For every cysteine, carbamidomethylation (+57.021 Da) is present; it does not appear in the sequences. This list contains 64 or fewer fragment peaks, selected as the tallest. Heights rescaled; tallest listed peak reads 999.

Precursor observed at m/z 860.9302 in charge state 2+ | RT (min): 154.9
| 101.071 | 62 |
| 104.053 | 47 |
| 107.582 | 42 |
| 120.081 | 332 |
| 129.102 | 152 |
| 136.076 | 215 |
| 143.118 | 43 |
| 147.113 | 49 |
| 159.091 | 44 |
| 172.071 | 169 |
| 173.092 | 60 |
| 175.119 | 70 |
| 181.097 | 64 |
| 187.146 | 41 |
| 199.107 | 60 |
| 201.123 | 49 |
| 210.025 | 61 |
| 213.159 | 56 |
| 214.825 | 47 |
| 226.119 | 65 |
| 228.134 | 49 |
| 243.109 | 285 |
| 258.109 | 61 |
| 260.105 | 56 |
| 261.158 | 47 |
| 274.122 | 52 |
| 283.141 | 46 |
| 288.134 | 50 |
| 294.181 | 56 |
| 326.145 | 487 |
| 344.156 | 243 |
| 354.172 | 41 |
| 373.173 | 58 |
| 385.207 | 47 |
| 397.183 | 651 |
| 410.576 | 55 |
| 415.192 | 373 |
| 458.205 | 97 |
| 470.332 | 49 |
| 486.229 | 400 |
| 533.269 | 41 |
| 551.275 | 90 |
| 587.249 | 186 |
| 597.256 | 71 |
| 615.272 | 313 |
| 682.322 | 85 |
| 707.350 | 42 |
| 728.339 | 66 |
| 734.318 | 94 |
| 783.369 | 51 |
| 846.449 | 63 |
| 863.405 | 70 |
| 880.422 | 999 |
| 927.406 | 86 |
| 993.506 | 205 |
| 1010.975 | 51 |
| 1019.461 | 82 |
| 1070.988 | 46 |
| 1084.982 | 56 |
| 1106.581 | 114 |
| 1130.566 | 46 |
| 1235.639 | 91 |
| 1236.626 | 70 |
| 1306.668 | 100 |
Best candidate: (carb)-GAATAAELIPTMQEFK
Certainty: 0.90
Protein match: Methenyltetrahydrofolate synthase domain-containing protein (DPMN_070751, A0A9D3Z3N2)
Measured neutral mass: 1719.846 Da
Stretches of unproven order: G1-A2, M12-E14
Identified fragments: {"Q immonium": 101.071, "M immonium": 104.053, "F immonium": 120.081, "y1-H2O": 129.102, "y1": 147.113, "b2": 172.071, "internal AT": 173.092, "internal PT-H2O": 181.097, "internal PT": 199.107, "b3": 243.109, "internal QE": 258.109, "internal MQ": 260.105, "y2": 294.181, "b4-H2O": 326.145, "b4": 344.156, "internal TAAE": 373.173, "internal AAEL": 385.207, "b5-H2O": 397.183, "b5": 415.192, "internal PTMQ": 458.205, "b6": 486.229, "y4-H2O": 533.269, "internal PTMQE": 587.249, "b7-H2O": 597.256, "b7": 615.272, "y5": 682.322, "internal PTMQEF": 734.318, "y6": 783.369, "y7": 880.422, "y8": 993.506, "y9": 1106.581, "y10": 1235.639, "y11": 1306.668}

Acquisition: The sample material stems from Dreissena rostriformis bugensis. Experimental condition: material: digestive gland. Digestion protease: trypsin. Data were collected on Q Exactive HF-X.